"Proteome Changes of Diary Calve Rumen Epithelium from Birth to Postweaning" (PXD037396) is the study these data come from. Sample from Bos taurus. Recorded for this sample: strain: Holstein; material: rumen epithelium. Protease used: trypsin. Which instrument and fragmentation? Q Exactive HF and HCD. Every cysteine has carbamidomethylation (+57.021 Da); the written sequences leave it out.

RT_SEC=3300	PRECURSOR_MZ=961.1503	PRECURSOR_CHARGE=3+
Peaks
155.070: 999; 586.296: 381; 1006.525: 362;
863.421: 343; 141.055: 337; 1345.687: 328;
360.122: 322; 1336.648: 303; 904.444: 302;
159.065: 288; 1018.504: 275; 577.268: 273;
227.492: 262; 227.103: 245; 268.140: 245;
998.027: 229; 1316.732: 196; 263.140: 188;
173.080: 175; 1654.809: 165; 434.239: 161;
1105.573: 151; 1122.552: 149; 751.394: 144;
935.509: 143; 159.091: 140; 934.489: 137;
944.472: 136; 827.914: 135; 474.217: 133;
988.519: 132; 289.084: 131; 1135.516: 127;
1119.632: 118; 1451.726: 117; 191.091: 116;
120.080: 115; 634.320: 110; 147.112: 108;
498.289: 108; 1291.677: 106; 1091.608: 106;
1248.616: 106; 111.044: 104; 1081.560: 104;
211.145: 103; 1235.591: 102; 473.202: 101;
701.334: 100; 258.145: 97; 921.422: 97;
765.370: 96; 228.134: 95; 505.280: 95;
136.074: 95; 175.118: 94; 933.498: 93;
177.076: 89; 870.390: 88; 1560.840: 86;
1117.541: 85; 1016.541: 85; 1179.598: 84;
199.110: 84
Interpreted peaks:
mz,ion
147.112,y1
258.145,y2-NH3
474.217,b5
505.280,y4
634.320,y5
765.370,y6
870.390,b9-H2O
988.519,y20-H2O++
1006.525,y9
1105.573,y10
1135.516,b12-H2O
1345.687,y13-NH3
1560.840,y15
Proposed sequence: SVTDAPESTPPAPAPTSGIVGALMEVMQK 0.90
Monoisotopic mass: 2880.4249 Da
Precursor mass error: +1.4 ppm
Cleavages seen: 8 of 28
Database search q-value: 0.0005
Taxon: Bos taurus
Neutral mass: 2880.429 Da